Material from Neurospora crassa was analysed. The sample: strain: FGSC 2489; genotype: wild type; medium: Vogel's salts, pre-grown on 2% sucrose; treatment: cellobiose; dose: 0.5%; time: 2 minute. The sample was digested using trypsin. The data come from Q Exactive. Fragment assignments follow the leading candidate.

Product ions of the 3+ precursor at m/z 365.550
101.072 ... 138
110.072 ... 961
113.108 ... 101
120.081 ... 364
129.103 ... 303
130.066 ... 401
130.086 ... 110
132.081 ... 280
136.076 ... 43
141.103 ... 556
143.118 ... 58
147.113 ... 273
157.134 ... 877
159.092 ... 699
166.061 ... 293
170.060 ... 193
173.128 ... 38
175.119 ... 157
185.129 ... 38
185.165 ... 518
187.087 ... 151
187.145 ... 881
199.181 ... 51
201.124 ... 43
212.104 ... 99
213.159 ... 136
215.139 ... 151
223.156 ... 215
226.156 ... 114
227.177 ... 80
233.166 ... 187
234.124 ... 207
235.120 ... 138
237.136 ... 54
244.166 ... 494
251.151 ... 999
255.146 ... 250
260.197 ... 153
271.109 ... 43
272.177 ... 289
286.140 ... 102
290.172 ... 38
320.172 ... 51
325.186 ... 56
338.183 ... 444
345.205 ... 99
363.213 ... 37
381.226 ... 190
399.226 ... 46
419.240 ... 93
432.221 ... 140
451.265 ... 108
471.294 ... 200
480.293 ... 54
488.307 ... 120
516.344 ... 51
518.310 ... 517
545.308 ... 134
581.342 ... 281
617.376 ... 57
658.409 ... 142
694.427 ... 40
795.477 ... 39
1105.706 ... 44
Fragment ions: {"y_1": 147.11, "y_2": 244.17, "y_3": 381.23, "y_4": 480.29, "y_5": 581.34, "y_6": 694.43, "y_7": 795.48, "y_1-H2O": 129.10, "y_1-NH3": 130.09, "y_2-H2O": 226.16, "y_3-H2O": 363.21, "a_2": 272.18, "internal-TVH-H2O": 320.17, "internal-TVH": 338.18, "internal-LTVH": 451.27, "immonium H": 110.07, "immonium W": 159.09}
Proposed peptides:
- LWTLTVHPK	firm
Modifications: none; Calculated monoisotopic mass: 1093.6284 Da; Explained intensity: 32%; From protein: Polarity defective-5 (pod-5, Q1K7Q6); Position in protein: 707-715; Protein's organism: Neurospora crassa; Residues whose order the peaks leave open: L1-W2